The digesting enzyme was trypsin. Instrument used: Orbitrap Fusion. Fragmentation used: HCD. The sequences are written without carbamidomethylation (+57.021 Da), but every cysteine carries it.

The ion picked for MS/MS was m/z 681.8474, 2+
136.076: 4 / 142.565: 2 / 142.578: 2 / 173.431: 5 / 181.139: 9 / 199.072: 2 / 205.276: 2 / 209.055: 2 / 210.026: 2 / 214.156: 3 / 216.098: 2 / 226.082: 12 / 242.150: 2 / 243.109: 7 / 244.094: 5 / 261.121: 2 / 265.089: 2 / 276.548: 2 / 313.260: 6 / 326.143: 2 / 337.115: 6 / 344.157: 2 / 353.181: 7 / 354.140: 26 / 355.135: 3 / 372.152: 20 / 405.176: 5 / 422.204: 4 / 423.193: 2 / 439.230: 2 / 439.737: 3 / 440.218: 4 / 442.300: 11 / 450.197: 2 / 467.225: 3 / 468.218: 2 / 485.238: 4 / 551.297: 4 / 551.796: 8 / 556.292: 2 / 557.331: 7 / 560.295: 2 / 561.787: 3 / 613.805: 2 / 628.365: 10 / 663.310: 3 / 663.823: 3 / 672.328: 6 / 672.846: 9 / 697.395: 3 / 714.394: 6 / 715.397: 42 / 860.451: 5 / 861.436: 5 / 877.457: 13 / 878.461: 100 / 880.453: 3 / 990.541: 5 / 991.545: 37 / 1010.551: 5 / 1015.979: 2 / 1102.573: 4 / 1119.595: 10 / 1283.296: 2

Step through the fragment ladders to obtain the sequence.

With a charge of 2+, the precursor at m/z 681.8474 amounts to 1361.680 Da as a neutral molecule.

Here is the y series, read from the C-terminus and starting from water plus a proton (19.018):
y1 181.139: +162.121 = R(+6.02)
y2 313.260: +132.121 = K(+4.03)
y3 442.300: +129.040 = E
y4 557.331: +115.031 = D
y5 628.365: +71.034 = A
y6 715.397: +87.032 = S
y7 878.461: +163.064 = Y
y8 991.545: +113.084 = L/I
y9 1119.595: +128.050 = Q
How far from the last y ion to MH+? 243.09 = possibly D + Q, or E + N, or G + W (order not shown)

b series read N-terminus first; origin at a proton (1.007):
b2 244.094: +243.087 = possibly D + Q, or E + N, or G + W (order not shown)
b3 372.152: +128.058 = Q
b4 485.238: +113.086 = L/I

Partial sequence: <243.087>QLYSADEK(+4)R(+6). Any L could be I.

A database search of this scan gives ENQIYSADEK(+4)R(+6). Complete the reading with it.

- EN: calculated 243.086, observed 243.087
Whole peptide: calculated 1361.682 Da, measured 1361.680.

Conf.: secure, 99%
Identified fragments: immonium Y at 136.076, y1 at 181.139, QI-28 internal at 214.156, a2 at 216.098, b2-18 at 226.082, QI internal at 242.150, NQ internal at 243.109, b2 at 244.094, y2 at 313.260, a3 at 344.157, b3-18 at 354.140, b3 at 372.152, y7(2+) at 439.737, y3 at 442.300, b4-18 at 467.225, b4 at 485.238, y9-18(2+) at 551.297, y9-17(2+) at 551.796, y4 at 557.331, y5 at 628.365, precursor-18(2+) at 672.846, y6-18 at 697.395, y6 at 715.397, y7-18 at 860.451, y7-17 at 861.436, y7 at 878.461, y8 at 991.545, y9-17 at 1102.573, y9 at 1119.595